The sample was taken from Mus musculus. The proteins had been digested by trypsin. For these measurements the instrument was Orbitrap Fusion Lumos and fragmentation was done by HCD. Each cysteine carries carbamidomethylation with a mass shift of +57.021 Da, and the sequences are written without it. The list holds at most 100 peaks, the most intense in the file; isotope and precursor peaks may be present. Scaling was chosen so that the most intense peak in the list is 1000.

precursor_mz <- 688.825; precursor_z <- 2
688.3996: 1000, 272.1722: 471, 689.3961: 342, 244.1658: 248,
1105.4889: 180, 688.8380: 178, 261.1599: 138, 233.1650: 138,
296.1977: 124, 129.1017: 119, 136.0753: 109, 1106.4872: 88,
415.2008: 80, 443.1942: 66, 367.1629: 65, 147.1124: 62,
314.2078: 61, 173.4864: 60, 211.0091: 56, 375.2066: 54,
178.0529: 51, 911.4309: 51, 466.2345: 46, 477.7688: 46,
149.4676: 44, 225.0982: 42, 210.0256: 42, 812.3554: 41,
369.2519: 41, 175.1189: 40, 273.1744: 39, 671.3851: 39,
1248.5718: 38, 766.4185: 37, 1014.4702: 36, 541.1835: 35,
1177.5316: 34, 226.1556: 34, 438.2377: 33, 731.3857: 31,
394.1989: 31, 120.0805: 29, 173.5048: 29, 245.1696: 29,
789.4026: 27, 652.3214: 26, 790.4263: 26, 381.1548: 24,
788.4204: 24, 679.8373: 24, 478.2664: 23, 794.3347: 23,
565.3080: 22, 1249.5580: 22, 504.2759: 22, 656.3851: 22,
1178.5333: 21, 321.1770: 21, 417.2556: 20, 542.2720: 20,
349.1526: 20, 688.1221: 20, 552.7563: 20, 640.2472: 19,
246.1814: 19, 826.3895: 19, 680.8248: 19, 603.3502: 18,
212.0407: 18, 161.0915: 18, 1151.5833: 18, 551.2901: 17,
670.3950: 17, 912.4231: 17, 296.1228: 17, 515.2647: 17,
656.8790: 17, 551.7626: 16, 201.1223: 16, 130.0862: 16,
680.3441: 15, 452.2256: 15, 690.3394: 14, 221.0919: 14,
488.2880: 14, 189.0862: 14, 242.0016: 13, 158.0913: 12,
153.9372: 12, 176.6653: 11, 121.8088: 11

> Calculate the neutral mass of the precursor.
First m/z − 1.00728, then × 2: 1375.635 Da.

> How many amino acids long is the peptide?
12 residues.

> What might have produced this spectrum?
(pyro)-QPSAVVCHQDPR, 99%

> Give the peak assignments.
175.1189 (y1), 272.1722 (y2), 515.2647 (y4), 652.3214 (y5), 812.3554 (y6), 911.4309 (y7), 296.1228 (b3), 367.1629 (b4), 466.2345 (b5), 565.3080 (b6), 1105.4889 (b10), 158.0913 (y1-NH3), 794.3347 (y6-H2O), 1248.5718 (y11-NH3), 349.1526 (b4-H2O), 438.2377 (a5), 679.8373 (parent-H2O^2+), 381.1548 (int. HQD), 273.1744 (y2 isotope), 680.3441 (parent-H2O^2+ isotope), 1106.4872 (b10 isotope)

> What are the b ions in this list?
b3, b4, b5, b6 and b10.

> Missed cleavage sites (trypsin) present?
Missed sites: 0.